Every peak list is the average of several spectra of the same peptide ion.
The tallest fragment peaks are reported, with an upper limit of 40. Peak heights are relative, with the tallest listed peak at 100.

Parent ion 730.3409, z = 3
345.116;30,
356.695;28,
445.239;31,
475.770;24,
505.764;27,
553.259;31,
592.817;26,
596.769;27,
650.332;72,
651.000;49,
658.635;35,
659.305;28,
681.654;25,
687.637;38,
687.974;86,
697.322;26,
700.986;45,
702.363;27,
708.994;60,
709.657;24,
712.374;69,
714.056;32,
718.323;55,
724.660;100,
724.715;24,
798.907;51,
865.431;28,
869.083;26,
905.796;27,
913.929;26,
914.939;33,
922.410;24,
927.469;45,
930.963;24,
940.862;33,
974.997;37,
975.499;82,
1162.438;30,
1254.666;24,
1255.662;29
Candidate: AGSM[Oxidation]DN[Deamidated]GDGIAVGW[Oxidation]LGHPVFR
Confidence: 90%
PTMs: oxidation on M4, deamidation on N6 and oxidation on W14; Explained intensity: 41%; Bond coverage: 7 of 20; Protein: Photosystem II CP47 reaction center protein (psbB, P05641); Position in protein: 327-347; Residues whose order the peaks leave open: A1-G2, D5-N6, G7-I10, A11-G13, W14-L15, G16-R21
Labelled peaks:
712.374 y6
356.695 y6 2+
1254.666 y11
798.907 y15 2+
913.929 y17 2+
658.635 y18 3+
687.637 y19 3+
1162.438 b13
505.764 y8-NH3 2+
345.116 b4-H2O
708.994 precursor-CH4SO 3+
724.660 precursor-NH3 3+
687.974 y19 3+ iso1
1255.662 y11 iso1

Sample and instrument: Taxon: Zea mays. Fragmentation mode: CID.